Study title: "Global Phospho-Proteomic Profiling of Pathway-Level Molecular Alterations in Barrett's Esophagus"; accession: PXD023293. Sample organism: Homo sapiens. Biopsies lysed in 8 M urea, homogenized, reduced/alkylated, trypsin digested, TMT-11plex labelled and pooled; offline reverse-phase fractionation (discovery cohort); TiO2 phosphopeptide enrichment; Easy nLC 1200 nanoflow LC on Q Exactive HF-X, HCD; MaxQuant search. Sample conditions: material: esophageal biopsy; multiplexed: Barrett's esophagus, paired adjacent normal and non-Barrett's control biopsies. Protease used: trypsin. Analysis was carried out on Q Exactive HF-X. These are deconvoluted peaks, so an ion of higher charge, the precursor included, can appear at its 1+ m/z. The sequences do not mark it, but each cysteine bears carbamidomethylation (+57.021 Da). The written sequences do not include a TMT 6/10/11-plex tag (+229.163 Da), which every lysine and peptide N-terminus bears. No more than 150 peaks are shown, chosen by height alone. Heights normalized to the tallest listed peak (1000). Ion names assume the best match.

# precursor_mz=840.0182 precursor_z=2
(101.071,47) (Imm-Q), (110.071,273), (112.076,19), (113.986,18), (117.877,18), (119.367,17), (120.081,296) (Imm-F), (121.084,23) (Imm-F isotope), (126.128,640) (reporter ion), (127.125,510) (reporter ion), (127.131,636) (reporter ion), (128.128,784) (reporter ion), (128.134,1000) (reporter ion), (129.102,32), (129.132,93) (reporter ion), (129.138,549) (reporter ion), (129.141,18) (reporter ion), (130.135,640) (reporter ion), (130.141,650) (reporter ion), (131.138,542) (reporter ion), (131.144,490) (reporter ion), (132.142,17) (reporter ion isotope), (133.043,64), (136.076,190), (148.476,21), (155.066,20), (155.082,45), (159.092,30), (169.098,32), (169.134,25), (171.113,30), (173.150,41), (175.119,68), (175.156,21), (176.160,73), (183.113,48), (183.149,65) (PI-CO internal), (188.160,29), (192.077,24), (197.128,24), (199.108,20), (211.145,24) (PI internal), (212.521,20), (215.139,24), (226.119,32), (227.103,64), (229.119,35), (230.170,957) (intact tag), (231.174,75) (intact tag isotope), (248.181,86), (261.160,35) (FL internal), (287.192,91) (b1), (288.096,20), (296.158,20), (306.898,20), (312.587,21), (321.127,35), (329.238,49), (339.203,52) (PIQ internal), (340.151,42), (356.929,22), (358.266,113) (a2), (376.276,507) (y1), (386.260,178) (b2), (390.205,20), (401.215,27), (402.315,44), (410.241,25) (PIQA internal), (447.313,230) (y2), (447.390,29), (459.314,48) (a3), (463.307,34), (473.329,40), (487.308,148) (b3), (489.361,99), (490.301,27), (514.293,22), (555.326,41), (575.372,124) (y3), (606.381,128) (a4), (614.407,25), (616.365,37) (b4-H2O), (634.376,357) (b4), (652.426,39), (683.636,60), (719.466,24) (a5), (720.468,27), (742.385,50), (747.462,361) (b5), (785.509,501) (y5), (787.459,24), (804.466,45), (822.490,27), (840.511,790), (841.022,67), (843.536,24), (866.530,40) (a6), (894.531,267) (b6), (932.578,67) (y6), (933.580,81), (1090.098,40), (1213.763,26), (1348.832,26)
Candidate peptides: {"GVTFLFPIQAK": "firm, 99%"}
Mods: only the fixed ones
Calculated monoisotopic mass: 1678.0224 Da
Matched intensity: 77%
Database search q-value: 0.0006
Protein: Nucleolar RNA helicase 2 (DDX21, Q9NR30)
Position in protein: 205-215
Protein's organism: Homo sapiens
Precursor neutral mass: 1678.022 Da